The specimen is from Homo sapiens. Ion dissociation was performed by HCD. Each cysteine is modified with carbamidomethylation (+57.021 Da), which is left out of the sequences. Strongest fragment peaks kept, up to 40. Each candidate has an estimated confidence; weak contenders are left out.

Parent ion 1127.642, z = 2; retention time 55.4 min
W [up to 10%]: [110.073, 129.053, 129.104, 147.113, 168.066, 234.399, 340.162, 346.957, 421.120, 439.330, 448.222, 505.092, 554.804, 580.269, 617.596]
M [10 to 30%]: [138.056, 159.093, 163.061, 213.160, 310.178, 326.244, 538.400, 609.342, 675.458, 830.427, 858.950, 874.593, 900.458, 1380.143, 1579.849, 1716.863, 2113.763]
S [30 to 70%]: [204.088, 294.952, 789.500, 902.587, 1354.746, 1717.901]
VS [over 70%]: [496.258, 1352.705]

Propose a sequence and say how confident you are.
VLLLVHNLPQNLAGYIWYK
Assignment confidence: 0.99

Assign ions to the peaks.
110.073 = H immonium, 129.104 = y(1)-H2O, 147.113 = y(1), 159.093 = W immonium, 213.160 = b(2), 310.178 = y(2), 326.244 = b(3), 340.162 = int(PQN), 439.330 = b(4), 496.258 = y(3), 538.400 = b(5), 609.342 = y(4), 675.458 = b(6), 789.500 = b(7), 858.950 = y(14)++, 874.593 = a(8), 900.458 = y(7), 902.587 = b(8), 1352.705 = y(11)

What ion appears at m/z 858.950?
Peak at m/z 858.950, assigned y(14)++: the last 14 residues (HNLPQNLAGYIWYK), charge 2+.